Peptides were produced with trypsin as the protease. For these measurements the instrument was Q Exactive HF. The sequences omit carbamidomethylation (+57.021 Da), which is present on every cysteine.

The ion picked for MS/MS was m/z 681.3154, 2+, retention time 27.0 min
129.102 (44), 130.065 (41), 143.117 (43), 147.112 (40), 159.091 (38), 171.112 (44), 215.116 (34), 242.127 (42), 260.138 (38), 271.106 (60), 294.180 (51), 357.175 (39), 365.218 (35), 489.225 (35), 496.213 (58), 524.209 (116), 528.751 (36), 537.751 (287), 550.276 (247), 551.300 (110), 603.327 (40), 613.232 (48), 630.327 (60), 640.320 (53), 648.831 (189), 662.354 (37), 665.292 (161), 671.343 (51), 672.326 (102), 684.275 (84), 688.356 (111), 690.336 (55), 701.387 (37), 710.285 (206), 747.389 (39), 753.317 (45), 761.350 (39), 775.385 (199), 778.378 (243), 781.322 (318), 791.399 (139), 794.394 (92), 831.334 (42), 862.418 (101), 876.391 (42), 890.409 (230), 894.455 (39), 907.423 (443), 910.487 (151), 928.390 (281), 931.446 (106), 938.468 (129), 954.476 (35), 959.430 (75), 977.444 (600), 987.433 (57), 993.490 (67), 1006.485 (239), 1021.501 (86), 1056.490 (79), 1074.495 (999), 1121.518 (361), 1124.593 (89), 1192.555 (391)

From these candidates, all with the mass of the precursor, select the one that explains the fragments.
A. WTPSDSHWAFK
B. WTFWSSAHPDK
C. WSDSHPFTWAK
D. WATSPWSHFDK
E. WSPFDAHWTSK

WTPSDSHWAFK, labeled A.

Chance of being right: 0.99
Explained peaks:
129.102  y1-H2O+
147.112  y1+
159.091  imm W
260.138  a2+
294.180  y2+
365.218  y3+
489.225  y8++
524.209  internal PSDSH
528.751  y9-H2O++
537.751  y9++
551.300  y4+
688.356  y5+
710.285  internal PSDSHW
775.385  y6+
890.409  y7+
959.430  y8-H2O+
977.444  y8+
1056.490  y9-H2O+
1074.495  y9+
Probably co-isolated: AVADVEIDFNNR (2+, m/z 681.83): b2+ 171.112, b4+ 357.175, y6+ 778.378, y7+ 907.423, y8+ 1006.485, y9+ 1121.518, y10+ 1192.555